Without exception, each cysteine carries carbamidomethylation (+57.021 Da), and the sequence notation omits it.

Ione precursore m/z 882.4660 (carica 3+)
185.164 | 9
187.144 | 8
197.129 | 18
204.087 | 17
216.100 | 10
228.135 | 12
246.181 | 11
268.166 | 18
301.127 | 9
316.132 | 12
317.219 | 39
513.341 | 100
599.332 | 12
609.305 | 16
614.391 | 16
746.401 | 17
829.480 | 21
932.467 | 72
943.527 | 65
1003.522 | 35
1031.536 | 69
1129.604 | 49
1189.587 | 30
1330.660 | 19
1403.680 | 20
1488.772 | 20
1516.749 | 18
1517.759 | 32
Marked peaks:
y5 513.341
b9 932.467
b10 1031.536
y9 943.527
y10 1129.604
y3 317.219
b14 isotope 1517.759
y8 829.480
a14 1488.772
b13 1403.680
b14 1516.749
internal PV 197.129
internal PVA 268.166
b7 746.401
y6 614.391
b11(2+) 609.305
b6 599.332
internal WE 316.132
y2 246.181
internal NT 216.100
Proposed peptides:
1. RLGSGQFGEVWEGLWNNTTPVAVK | fairly high, 90%
PTMs: none; Molecular formula: C120H181N33O35; Calculated monoisotopic mass: 2644.3398 Da; Precursor error: +13.7 ppm; Observed mass: 2644.376 Da; Order not shown by the fragments: R1-Q6, G8-E9, E12-G13, N17-T18, P20-V21, V23-K24

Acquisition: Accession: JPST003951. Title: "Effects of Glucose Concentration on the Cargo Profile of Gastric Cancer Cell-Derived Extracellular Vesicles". The sample under study is from Mus musculus. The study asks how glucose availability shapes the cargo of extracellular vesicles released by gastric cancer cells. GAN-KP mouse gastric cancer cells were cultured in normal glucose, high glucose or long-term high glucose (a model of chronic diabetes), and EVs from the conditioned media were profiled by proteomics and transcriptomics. Experimental condition: strain: GAN-KP gastric cancer cells; material: extracellular vesicles from conditioned medium. Cleaved with trypsin. Mass spectrometer: Q Exactive.